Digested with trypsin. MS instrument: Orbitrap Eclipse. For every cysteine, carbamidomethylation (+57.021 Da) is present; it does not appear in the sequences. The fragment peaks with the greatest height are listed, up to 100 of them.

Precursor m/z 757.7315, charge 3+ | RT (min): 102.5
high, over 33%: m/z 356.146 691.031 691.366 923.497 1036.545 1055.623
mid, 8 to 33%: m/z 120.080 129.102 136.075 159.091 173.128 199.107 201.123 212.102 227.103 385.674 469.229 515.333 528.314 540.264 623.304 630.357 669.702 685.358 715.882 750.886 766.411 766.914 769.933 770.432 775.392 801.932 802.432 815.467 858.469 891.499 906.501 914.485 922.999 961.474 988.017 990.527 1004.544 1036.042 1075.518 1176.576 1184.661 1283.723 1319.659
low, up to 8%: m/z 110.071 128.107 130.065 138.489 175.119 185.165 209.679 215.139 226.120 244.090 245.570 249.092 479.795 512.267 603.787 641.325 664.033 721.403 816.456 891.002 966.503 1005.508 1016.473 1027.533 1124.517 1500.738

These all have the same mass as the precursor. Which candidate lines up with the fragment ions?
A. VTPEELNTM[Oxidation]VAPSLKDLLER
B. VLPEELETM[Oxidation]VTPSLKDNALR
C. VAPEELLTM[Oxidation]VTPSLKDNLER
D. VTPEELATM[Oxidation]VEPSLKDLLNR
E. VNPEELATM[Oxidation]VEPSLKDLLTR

D. b and y ions matched: 6 for A, 1 for B, 1 for C, 15 for D and 1 for E.

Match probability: 0.90
Ion assignments: [(173.128, "a(2)"), (175.119, "y(1)"), (201.123, "b(2)"), (356.146, "internal-PEE"), (469.229, "internal-PEEL"), (479.795, "y(8) 2+"), (515.333, "y(4)"), (528.314, "y(9) 2+"), (540.264, "internal-PEELA"), (630.357, "y(5)"), (691.031, "y(18) 3+"), (715.882, "y(12) 2+"), (766.411, "y(13) 2+"), (766.914, "y(13) 2+ M+1"), (769.933, "y(14)-CH4SO 2+"), (770.432, "y(14)-CH4SO 2+ M+1"), (801.932, "y(14) 2+"), (802.432, "y(14) 2+ M+1"), (858.469, "y(15) 2+"), (914.485, "y(16)-NH3 2+"), (922.999, "y(16) 2+"), (923.497, "y(16) 2+ M+1"), (1027.533, "y(18)-NH3 2+"), (1036.042, "y(18) 2+"), (1055.623, "y(9)"), (1184.661, "y(10)"), (1283.723, "y(11)")]